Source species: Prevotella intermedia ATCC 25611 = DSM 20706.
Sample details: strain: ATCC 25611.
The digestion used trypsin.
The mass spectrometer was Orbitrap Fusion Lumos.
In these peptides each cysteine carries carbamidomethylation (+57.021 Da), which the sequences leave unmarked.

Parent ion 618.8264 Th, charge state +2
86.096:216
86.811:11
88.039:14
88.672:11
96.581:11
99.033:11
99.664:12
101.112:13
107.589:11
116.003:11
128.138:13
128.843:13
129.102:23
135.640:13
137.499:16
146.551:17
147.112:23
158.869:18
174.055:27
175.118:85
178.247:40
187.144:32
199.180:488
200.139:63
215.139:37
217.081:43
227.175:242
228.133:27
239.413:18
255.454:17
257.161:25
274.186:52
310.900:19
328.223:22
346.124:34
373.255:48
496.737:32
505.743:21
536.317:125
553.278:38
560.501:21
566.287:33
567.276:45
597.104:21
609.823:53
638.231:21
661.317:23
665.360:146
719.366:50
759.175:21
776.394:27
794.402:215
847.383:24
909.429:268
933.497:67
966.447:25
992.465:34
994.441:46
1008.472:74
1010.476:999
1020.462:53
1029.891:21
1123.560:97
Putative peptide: LLTDEEYVVR
Match probability: 99%
Modified residues: none | Chemical formula: C55H89N13O19 | Mass error: -1.2 ppm | Share of listed intensity explained: 78% | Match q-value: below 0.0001 | Precursor neutral mass: 1235.638 Da
Assigned peaks: 86.10 is imm L/I, 88.04 is imm D, 175.12 is y1, 187.14 is LT-CO internal, 199.18 is a2, 215.14 is LT internal, 217.08 is TD internal, 227.18 is b2, 257.16 is y2-NH3, 274.19 is y2, 328.22 is b3, 346.12 is TDE internal, 373.26 is y3, 496.74 is y8-H2O(2+), 505.74 is y8(2+), 536.32 is y4, 553.28 is y9-H2O(2+), 609.82 is precursor-H2O(2+), 665.36 is y5, 776.39 is y6-H2O, 794.40 is y6, 909.43 is y7, 992.47 is y8-H2O, 1010.48 is y8, 1123.56 is y9